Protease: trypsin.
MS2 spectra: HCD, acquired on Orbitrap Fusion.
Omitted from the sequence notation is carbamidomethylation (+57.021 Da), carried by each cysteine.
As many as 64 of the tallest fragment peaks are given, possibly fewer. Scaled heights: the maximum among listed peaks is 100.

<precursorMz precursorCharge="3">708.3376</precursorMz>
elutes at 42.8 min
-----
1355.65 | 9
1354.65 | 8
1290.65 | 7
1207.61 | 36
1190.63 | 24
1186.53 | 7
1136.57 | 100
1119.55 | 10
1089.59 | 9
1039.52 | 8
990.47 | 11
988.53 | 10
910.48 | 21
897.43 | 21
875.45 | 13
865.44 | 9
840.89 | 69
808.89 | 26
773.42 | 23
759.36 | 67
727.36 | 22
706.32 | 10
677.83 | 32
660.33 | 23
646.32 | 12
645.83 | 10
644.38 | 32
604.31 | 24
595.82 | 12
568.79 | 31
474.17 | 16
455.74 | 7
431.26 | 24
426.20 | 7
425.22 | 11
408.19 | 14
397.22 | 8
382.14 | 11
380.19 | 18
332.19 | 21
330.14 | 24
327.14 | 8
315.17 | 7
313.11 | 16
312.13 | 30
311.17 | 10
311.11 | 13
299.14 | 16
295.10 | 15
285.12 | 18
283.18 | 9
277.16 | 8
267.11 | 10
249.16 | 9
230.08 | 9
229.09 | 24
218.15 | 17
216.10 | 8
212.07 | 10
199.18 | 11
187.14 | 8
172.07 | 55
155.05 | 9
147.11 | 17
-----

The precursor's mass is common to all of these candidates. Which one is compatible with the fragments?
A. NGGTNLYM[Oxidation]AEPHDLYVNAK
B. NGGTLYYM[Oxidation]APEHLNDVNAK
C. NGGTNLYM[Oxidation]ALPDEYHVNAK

B.

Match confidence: near certain, 99%
Peak labels:
147.11: y1+
155.05: b2-NH3+
172.07: b2+
212.07: b3-NH3+
216.10: int. GGT
218.15: y2+
229.09: b3+
249.16: int. LY-CO
267.11: int. EH
277.16: int. LY
299.14: int. YY-CO
311.11: int. YM[Oxidation]
312.13: b4-H2O+
313.11: b4-NH3+
315.17: y3-NH3+
327.14: int. YY
330.14: b4+
332.19: y3+
380.19: int. EHL
425.22: b5-H2O+
426.20: b5-NH3+
431.26: y4+
455.74: y8++
474.17: int. YYM[Oxidation]
568.79: y10++
604.31: y11++
645.83: y12-CH4SO++
646.32: y12-CH4SO++ isotope
660.33: y6+
677.83: y12++
706.32: int. PEHLND
727.36: y13-CH4SO++
759.36: y13++
773.42: y7+
808.89: y14-CH4SO++
840.89: y14++
865.44: y15-CH4SO++
897.43: y15++
910.48: y8+
1039.52: y9+
1119.55: y10-NH3+
1136.57: y10+
1207.61: y11+
1290.65: y12-CH4SO+
1354.65: y12+
1355.65: y12+ isotope